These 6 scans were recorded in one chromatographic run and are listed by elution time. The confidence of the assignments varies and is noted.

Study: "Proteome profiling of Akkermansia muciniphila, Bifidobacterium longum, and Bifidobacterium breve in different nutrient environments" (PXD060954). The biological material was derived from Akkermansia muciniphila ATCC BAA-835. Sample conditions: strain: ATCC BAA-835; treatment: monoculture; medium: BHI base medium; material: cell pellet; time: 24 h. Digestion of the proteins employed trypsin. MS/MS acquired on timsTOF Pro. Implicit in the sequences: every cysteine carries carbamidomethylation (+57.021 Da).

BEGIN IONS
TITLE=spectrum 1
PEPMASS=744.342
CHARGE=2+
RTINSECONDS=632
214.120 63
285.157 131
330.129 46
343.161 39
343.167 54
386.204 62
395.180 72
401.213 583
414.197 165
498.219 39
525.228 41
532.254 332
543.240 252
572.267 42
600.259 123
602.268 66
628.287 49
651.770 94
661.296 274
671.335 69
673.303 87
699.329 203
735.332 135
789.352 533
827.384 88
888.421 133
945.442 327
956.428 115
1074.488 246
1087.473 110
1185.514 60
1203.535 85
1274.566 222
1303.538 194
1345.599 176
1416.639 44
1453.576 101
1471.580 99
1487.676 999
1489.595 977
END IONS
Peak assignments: 401.21 is y3 +PER; 532.25 is y4 +M; 661.30 is y5 +E; 789.35 is y6 +Q; 888.42 is y7 +V; 945.44 is y8 +G; 1074.49 is y9 +E; 1203.54 is y10 +E; 602.27 is y10++; 1274.57 is y11 +A; 1345.60 is y12 +A; 673.30 is y12++; 1416.64 is y13 +A; 214.12 is b3 +AAA; 285.16 is b4 +A; 414.20 is b5 +E; 543.24 is b6 +E; 600.26 is b7 +G; 699.33 is b8 +V; 827.38 is b9 +Q; 956.43 is b10 +E; 1087.47 is b11 +M; 1185.51 is y10-H2O; 525.23 is b6-H2O; 386.20 is a5; 572.27 is a7; 671.34 is a8; 735.33 is p-H2O++; 1487.68 is p; 330.13 is internal AEE; 343.16 is internal AAAE
Potential peptides:
  AAAAEEGVQEMPER 99%

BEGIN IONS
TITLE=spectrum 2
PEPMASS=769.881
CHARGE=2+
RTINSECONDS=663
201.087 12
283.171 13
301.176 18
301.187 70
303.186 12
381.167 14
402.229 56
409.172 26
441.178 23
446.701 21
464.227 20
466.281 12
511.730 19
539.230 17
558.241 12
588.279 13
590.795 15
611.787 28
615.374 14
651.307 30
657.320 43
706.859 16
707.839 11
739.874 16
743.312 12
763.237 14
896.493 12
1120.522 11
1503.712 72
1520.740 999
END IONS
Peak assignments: 301.19 is y3 +PGK; 402.23 is y4 +T; 657.32 is y13++; 409.17 is b4-NH3; 539.23 is b5-H2O; 1120.52 is b11-NH3
Potential peptides:
  QPAEMSGHSLVTPGK 60%

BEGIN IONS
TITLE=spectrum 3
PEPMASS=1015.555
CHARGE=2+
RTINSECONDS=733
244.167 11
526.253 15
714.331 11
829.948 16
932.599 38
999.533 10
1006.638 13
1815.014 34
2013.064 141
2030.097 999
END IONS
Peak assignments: 244.17 is y2 +PK; 932.60 is y8; 1815.01 is y16; 526.25 is b5; 2030.10 is p
Potential peptides:
  QSPNVLTQDDPRPLPKPK 60%

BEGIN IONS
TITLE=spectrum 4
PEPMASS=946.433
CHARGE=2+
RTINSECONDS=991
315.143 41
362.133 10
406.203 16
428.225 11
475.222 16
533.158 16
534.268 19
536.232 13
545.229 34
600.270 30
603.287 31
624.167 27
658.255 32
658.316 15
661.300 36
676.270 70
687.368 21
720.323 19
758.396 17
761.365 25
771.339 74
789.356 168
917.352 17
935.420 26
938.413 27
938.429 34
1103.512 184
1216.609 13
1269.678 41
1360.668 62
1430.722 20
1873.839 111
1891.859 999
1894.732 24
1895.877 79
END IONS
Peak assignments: 406.20 is y3 +MQK; 534.27 is y5 +GA; 720.32 is y7 +DA; 935.42 is y10 +GGT; 1103.51 is y12 +PA; 1216.61 is y13 +L; 315.14 is b2 +WQ; 545.23 is b4 +TE; 676.27 is b5 +M; 789.36 is b6 +L; 658.26 is b5-H2O; 771.34 is b6-H2O; 761.37 is a6; 1891.86 is p; 475.22 is internal TEML
Potential peptides:
  WQTEMLPAGGTDAGAMQK 90%

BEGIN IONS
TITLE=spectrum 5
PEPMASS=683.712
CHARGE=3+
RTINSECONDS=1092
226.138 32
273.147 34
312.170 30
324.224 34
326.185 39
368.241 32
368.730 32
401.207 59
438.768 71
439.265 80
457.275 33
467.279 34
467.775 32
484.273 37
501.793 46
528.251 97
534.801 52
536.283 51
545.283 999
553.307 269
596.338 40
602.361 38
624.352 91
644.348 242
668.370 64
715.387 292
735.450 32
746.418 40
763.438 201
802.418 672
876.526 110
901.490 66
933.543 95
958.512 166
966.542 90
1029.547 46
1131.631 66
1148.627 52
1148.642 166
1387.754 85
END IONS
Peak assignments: 545.28 is y5; 273.15 is y5++; 644.35 is y6 +V; 715.39 is y7 +A; 802.42 is y8 +S; 901.49 is y9 +V; 958.51 is y10 +G; 1029.55 is y11 +A; 439.27 is b4; 553.31 is b5 +N; 763.44 is b7 +PL; 876.53 is b8 +I; 438.77 is b8++; 933.54 is b9 +G; 467.28 is b9++; 1148.64 is b12 +SAG; 624.35 is b13++ +V; 528.25 is y5-NH3; 536.28 is b5-NH3; 746.42 is b7-NH3; 501.79 is b10-H2O++; 1387.75 is b15-H2O; 735.45 is a7; 324.22 is internal PLI
Potential peptides:
  KNPVNPLIGSAGVSAVPMAAR 99%

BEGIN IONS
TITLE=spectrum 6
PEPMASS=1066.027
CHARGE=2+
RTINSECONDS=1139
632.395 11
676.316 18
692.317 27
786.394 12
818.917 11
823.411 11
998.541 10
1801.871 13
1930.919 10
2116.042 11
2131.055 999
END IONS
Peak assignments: 676.32 is y7; 1801.87 is y18; 1930.92 is y19 +E; 692.32 is b7; 2131.06 is p
Potential peptides:
  SLESAGFMPSLHVVNAGEASK 60%